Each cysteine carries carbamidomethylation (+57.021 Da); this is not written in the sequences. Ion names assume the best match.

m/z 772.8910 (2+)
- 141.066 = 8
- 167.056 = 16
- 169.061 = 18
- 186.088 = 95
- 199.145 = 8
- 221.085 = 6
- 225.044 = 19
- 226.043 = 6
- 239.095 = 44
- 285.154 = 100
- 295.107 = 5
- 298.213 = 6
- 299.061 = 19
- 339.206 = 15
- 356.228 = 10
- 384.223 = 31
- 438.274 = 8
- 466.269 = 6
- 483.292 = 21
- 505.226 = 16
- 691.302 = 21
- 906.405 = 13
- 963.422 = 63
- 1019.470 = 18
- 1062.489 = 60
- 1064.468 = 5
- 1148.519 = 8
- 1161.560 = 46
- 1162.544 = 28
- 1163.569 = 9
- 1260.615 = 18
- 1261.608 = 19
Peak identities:
505.226  y5
691.302  y6 +W
906.405  y8 +SQ
963.422  y9 +G
1062.489  y10 +V
1161.560  y11 +V
1260.615  y12 +V
186.088  b2 +AN
285.154  b3 +V
384.223  b4 +V
483.292  b5 +V
169.061  b2-NH3
466.269  b5-NH3
356.228  a4
199.145  int. VV
298.213  int. VVV
1261.608  y12 isotope
Hits:
* ANVVVVGSQWGDEGK, high
Molecular formula: C67H105N19O23 | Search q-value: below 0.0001 | Source protein: Adenylosuccinate synthetase (purA, P0C115) | Location: 2-16 | Species: Brucella abortus | Measured neutral mass: 1543.767 Da | Residues whose order the peaks leave open: A1-N2, S8-Q9, G11-K15

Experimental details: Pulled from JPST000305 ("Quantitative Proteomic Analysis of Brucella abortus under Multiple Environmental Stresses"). Organism(s): Brucella abortus. Sample details: strain: 104-M; material: cells. Enzymatic digestion was performed using trypsin. The spectra were recorded on Q Exactive.